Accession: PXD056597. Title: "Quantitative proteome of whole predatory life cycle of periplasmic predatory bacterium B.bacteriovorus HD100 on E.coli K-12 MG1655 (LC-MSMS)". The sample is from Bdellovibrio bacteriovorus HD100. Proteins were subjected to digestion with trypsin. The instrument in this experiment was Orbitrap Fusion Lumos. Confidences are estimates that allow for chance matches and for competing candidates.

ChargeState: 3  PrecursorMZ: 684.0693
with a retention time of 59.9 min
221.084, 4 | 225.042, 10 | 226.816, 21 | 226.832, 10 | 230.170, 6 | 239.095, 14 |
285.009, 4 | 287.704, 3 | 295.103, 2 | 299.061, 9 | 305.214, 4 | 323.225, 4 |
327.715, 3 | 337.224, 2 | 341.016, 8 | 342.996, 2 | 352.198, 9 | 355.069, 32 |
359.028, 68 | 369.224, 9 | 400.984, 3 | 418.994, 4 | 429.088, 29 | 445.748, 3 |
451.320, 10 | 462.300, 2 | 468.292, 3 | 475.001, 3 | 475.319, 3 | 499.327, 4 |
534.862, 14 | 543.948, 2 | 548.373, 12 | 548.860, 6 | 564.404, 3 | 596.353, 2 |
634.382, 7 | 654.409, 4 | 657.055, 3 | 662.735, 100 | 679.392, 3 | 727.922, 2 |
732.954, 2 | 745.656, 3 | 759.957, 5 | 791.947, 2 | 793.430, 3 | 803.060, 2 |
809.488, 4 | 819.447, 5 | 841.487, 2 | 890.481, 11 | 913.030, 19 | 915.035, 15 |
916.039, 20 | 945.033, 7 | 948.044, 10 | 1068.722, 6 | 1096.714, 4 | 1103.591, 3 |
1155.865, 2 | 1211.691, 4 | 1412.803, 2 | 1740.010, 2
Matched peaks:
369.224 → y(3) +PPR
468.292 → y(4) +V
596.353 → y(5) +Q
287.704 → b(2)^2 +[TMTpro]-LR
499.327 → b(7)^2
1096.714 → b(8) +V
548.860 → b(8)^2
654.409 → b(10)^2 +PN
727.922 → b(11)^2 +M[Oxidation]
791.947 → b(12)^2 +Q
841.487 → b(13)^2 +V
352.198 → y(3)-NH3
679.392 → y(6)-CH4SO
793.430 → y(7)-CH4SO
890.481 → y(8)-CH4SO
1103.591 → y(11)-CH4SO
1412.803 → y(14)-CH4SO
327.715 → b(3)-NH3^2
462.300 → b(6)-NH3^2
1068.722 → a(8)
662.735 → parent-CH4SO^3
305.214 → cleaved tag
Possible peptides:
  [TMTpro]-LRPLVGGVPNM[Oxidation]QVPPR (90%)
Modifications: a TMTpro tag on the N-terminus and oxidation on M11 | Elemental formula: C85[13C]7H157N25[15N]2O23S | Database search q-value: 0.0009 | Organism: Bdellovibrio bacteriovorus | Order not fixed by the main ion series: L1-R2, P3-G7, P9-N10, P14-R16